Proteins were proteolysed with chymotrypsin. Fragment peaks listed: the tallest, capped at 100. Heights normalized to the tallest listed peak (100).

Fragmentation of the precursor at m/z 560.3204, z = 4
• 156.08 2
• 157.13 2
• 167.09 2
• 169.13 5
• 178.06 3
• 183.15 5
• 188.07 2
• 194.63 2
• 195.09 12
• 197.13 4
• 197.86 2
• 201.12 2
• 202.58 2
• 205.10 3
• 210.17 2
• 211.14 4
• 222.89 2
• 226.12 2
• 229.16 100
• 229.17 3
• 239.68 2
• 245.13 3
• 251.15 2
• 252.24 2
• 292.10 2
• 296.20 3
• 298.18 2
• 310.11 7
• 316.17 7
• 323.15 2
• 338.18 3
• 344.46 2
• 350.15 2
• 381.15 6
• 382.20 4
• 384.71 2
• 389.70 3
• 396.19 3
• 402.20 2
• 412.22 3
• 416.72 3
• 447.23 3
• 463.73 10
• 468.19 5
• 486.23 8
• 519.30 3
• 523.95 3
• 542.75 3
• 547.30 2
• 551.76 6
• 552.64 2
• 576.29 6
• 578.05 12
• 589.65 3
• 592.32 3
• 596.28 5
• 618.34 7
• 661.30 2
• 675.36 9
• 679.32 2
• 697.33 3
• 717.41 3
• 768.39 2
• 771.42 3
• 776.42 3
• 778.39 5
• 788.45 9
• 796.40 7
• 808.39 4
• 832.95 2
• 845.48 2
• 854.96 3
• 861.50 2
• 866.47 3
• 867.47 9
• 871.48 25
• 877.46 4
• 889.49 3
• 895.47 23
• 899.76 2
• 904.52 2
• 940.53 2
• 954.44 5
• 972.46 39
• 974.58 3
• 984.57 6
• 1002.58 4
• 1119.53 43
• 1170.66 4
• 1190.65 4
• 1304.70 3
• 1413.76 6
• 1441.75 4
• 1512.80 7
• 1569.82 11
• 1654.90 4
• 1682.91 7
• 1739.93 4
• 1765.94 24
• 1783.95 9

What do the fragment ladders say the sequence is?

The precursor's neutral mass is 2237.252 Da, given m/z 560.3204 and charge 4+.

Stepping through the b ions from the N-terminus, beginning from a proton (1.007):
b2 195.09: +194.08 = possibly G + H (order not shown)
b3 310.11: +115.02 = D
b4 381.15: +71.04 = A
b5 468.19: +87.04 = S
b6 596.28: +128.09 = K
b7 697.33: +101.05 = T
b8 796.40: +99.07 = V
b9 895.47: +99.07 = V
b(n) 1190.65: +295.18 = an open gap
b(n) 1304.70: +114.05 = tentatively N, or G + G
b(n) 1441.75: +137.05 = H
b(n) 1512.80: +71.05 = A
b(n) 1569.82: +57.02 = G
b(n) 1682.91: +113.09 = L/I
b(n) 1783.95: +101.04 = T
Last b ion to MH+ minus water: 436.30 = an open gap

These singly charged ions give only part of the sequence: [194.08 Da]DASKTVV[295.18 Da][114.05 Da]HAGLT[436.30 Da]. L stands for leucine or isoleucine, which have the same mass.

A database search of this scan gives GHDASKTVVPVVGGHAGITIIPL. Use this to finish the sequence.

GH accounts for the 194.08 gap (calc. 194.080).
PVV accounts for the 295.18 gap (calc. 295.190).
GG accounts for the 114.05 gap (calc. 114.043).
IIPL accounts for the 436.30 gap (calc. 436.305).
Whole peptide: calculated 2237.253 Da, measured 2237.252.

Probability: 99%
Matched peaks: a2 167.09, int. VP-CO 169.13, b2 195.09, int. VP 197.13, int. TV 201.12, y2-H2O 211.14, y2 229.16, b3-H2O 292.10, int. VVP 296.20, b3 310.11, int. GGHA 323.15, b4 381.15, b8-H2O^2 389.70, int. DASK 402.20, b5 468.19, b17^3 523.95, int. PVVGGH 547.30, b6 596.28, b7-H2O 679.32, b7 697.33, b8-H2O 778.39, b8 796.40, b18-H2O^2 832.95, a9 867.47, b9-H2O 877.46, b9 895.47, b12 1190.65, b14 1304.70, a15 1413.76, b15 1441.75, b16 1512.80, b17 1569.82, a18 1654.90, b18 1682.91, b19-H2O 1765.94, b19 1783.95